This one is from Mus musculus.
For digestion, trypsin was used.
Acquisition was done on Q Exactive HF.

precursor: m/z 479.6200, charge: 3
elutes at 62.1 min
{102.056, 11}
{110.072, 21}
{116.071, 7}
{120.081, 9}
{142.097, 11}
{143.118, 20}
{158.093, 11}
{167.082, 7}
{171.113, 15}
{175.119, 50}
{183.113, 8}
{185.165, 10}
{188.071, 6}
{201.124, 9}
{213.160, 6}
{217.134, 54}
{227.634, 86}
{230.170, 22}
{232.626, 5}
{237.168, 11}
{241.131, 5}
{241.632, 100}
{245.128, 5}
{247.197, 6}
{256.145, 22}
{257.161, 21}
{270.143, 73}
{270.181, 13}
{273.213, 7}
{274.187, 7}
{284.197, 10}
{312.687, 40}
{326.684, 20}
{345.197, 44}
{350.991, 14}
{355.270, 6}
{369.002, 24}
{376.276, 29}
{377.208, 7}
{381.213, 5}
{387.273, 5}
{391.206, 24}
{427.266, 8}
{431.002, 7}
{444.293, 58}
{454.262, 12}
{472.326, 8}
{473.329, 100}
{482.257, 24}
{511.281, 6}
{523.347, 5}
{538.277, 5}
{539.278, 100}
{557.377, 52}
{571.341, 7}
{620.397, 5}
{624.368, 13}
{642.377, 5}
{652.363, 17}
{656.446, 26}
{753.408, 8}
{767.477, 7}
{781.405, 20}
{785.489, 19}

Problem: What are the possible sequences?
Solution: (tmt)-DHGLEVLGLVR [confident]

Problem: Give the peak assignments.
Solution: 539.28 [b(3)] | 241.63 [b(2)^2] | 270.14 [b(3)^2] | 444.29 [y(4)] | 557.38 [y(5)] | 175.12 [y(1)] | 345.20 [b(1)] | 656.45 [y(6)] | 482.26 [b(2)] | 391.21 [b(5)^2] | 230.17 [tag ion] | 257.16 [y(2)-17] | 110.07 [Imm-H] | 143.12 [internal GL-28] | 326.68 [b(4)^2] | 781.41 [b(5)] | 785.49 [y(7)] | 652.36 [b(4)] | 171.11 [internal GL] | 624.37 [a(4)] | 270.18 [internal VLG] | 454.26 [a(2)] | 158.09 [y(1)-17] | 102.06 [Imm-E] | 284.20 [internal LGL] | 185.17 [internal VL-28] | 427.27 [y(4)-17] | 753.41 [a(5)] | 767.48 [y(7)-18] | 274.19 [y(2)] | 213.16 [internal VL] | 511.28 [a(3)] | 232.63 [b(2)-18^2] | 387.27 [y(3)]

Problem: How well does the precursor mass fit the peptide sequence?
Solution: Expected m/z 479.6189; deviation +2.2 ppm.